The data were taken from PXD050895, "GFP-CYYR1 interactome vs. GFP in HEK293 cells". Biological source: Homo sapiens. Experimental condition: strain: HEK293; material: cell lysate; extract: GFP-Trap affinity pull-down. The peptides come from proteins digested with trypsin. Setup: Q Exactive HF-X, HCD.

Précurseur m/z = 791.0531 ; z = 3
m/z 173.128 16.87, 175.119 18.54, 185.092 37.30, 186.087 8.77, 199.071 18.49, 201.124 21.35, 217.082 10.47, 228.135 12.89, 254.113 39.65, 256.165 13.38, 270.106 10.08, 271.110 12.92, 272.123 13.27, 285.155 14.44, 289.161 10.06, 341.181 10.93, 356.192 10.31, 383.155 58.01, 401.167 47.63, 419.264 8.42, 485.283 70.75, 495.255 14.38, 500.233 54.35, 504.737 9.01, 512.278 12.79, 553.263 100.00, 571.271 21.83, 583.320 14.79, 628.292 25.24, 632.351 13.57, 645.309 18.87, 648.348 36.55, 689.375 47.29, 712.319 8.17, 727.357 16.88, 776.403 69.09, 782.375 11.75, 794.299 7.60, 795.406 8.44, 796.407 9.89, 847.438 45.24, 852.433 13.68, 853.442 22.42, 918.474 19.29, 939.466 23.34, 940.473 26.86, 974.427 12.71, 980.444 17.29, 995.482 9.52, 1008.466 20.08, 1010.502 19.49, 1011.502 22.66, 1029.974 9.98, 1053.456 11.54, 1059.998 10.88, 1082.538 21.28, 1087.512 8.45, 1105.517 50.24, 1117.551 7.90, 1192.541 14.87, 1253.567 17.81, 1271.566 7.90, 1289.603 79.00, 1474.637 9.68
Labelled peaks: y8 at 782.38, y10 +PE at 1008.47, y10(2+) at 504.74, y11 +P at 1105.52, y11(2+) at 553.26, y12 +S at 1192.54, y13 +P at 1289.60, y13(2+) at 645.31, b2 +[Acetyl]-AA at 185.09, b3 +S at 272.12, b4 +E at 401.17, b5 +V at 500.23, b6 +A at 571.27, b7 +G at 628.29, b8 +V at 727.36, b11 +VAN at 1011.50, b12 +A at 1082.54, y11-H2O at 1087.51, b3-H2O at 254.11, b4-H2O at 383.16, int. SL-CO at 173.13, int. AN at 186.09, int. SE-H2O at 199.07, int. SL at 201.12, int. SE at 217.08, int. VAG at 228.14, int. GVV at 256.17, int. VAN at 285.16, int. VANA at 356.19
Peptide: [Acetyl]-AASEVAGVVANAPSPPESSSLCASK (prob. 0.99)
Modifications: acetylation on the N-terminus | Formula: C99H163N27O38S | Intensity explained: 54% | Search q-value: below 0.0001 | Measured neutral mass: 2370.137 Da | Residues the ladder does not order: A1-A2, V9-N11, P16-E17, S18-K25